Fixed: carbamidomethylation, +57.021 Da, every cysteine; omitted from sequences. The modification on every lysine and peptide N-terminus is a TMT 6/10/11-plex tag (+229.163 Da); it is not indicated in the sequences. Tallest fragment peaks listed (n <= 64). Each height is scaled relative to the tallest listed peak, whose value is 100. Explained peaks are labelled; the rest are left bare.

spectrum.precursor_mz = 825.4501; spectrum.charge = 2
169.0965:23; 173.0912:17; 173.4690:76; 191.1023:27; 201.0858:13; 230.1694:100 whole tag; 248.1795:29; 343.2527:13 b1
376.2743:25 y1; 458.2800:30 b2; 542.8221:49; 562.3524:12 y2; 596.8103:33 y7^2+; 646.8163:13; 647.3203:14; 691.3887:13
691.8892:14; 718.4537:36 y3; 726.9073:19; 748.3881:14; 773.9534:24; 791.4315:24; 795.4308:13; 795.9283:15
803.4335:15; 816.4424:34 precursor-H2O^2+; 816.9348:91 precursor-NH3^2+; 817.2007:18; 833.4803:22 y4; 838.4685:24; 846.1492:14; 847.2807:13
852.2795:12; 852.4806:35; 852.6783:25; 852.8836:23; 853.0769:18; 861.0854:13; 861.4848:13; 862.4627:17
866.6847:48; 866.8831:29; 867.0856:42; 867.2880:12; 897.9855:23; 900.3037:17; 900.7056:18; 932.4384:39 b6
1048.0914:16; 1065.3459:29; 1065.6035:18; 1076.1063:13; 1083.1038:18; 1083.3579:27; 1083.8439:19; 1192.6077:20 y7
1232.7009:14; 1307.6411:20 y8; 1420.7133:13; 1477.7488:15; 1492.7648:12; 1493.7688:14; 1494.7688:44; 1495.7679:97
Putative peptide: LDETEDRWK (confidence 99%)
Modifications: only the fixed ones; Calculated monoisotopic mass: 1648.8826 Da; Mass error: +1.8 ppm; Share of listed intensity explained: 29%; Bonds covered: 6 of 8; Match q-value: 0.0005; Organism: Chaetomium thermophilum; Neutral mass: 1648.886 Da

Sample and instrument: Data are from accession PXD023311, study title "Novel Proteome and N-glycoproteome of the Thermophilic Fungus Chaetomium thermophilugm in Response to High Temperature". The sample analysed here came from Thermochaetoides thermophila. Sample details: strain: CGMCC 3.17990; material: mycelium; medium: CCM medium; time: 3 days growth; temperature: 30, 50 and 55 °C mixed in one TMT set; fraction: 7. Digestion of the proteins employed trypsin. Mass spectrometer Q Exactive Plus, fragmentation HCD.